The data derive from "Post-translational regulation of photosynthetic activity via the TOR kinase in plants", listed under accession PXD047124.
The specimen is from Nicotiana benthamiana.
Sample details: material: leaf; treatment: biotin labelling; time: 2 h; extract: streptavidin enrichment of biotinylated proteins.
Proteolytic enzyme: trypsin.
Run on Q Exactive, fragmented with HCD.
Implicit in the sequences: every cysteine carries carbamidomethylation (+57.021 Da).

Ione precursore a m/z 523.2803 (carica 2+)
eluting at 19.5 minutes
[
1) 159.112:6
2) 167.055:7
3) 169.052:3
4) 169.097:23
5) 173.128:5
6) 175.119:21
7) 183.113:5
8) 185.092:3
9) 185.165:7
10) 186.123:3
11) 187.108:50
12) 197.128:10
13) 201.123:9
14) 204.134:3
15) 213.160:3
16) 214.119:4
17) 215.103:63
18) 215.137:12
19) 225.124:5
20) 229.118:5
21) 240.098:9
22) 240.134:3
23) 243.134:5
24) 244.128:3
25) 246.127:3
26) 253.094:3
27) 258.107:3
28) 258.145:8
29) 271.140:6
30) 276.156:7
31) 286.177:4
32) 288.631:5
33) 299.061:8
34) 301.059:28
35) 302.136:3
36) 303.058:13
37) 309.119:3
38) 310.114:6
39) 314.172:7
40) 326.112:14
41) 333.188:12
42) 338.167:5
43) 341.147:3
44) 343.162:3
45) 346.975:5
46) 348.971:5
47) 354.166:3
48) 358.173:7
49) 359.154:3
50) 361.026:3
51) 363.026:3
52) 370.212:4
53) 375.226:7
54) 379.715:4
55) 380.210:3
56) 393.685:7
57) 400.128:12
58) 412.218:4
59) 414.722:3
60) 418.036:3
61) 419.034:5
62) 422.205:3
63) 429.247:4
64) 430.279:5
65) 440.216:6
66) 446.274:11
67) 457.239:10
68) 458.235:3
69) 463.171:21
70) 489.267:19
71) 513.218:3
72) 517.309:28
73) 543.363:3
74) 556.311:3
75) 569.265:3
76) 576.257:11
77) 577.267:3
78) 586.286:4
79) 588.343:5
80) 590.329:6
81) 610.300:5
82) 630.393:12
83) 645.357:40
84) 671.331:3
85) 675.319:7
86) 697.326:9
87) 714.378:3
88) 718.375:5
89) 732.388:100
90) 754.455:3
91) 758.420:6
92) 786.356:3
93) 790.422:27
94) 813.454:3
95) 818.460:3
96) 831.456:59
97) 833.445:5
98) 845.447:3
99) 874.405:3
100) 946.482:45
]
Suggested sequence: VDVSGVNVEK (0.99)
Formula: C44H76N12O17; Explained intensity: 48%; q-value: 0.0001; Precursor neutral mass: 1044.546 Da; Order taken from the database: E9-K10
Fragment matches: int. VN-CO at 186.123, a2 at 187.108, int. VE-CO at 201.123, int. VN at 214.119, b2 at 215.103, int. VE at 229.118, int. VSG at 244.128, y2-H2O at 258.145, int. GVN at 271.140, y2 at 276.156, a3 at 286.177, int. DVS at 302.136, b3 at 314.172, int. NVE at 343.162, int. SGVN at 358.173, int. DVSG at 359.154, y3 at 375.226, b5-H2O at 440.216, y4 at 489.267, y5 at 588.343, y6 at 645.357, b7 at 671.331, y7-H2O at 714.378, y7 at 732.388, y8-H2O at 813.454, y8 at 831.456, y9 at 946.482
Further peaks fit a co-eluting peptide: EQCLALGTR (2+, m/z 524.27): y1 at 175.119, b2 at 258.107, y3 at 333.188, y4 at 446.274, y5 at 517.309, y6 at 630.393, y7 at 790.422